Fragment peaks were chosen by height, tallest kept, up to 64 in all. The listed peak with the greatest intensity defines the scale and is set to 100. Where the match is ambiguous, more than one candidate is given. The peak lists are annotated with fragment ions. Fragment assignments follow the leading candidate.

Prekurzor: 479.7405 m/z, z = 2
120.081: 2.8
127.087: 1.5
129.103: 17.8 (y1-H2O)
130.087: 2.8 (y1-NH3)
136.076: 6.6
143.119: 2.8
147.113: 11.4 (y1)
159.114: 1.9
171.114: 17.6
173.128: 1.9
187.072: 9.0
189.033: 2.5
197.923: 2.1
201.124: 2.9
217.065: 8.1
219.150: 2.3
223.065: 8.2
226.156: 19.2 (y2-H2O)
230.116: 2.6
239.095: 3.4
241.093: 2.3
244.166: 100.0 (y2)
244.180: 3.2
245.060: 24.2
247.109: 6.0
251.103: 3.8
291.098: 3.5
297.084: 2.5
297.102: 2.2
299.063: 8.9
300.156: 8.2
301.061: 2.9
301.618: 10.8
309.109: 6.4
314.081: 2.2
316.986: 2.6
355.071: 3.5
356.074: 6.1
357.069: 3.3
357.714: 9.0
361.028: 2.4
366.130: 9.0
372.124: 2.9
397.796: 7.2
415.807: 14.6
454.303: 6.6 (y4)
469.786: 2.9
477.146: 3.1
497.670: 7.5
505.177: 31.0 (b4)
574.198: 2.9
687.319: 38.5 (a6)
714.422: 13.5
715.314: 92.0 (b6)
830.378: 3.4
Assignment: SQEC(+57.02)LPPK (confidence 55%)

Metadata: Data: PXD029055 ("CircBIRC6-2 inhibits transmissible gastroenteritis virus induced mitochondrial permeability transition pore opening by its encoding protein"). Species sampled: Sus scrofa domesticus. Sample conditions: strain: IPEC-J2; material: cells; genotype: overexpression of Flag-BIRC6-236aa; treatment: TGEV infection; dose: 1 MOI; time: 12 h after infection; extract: anti-Flag immunoprecipitate. Proteolysis: trypsin. Note that the data were acquired on Orbitrap Fusion Lumos with HCD fragmentation.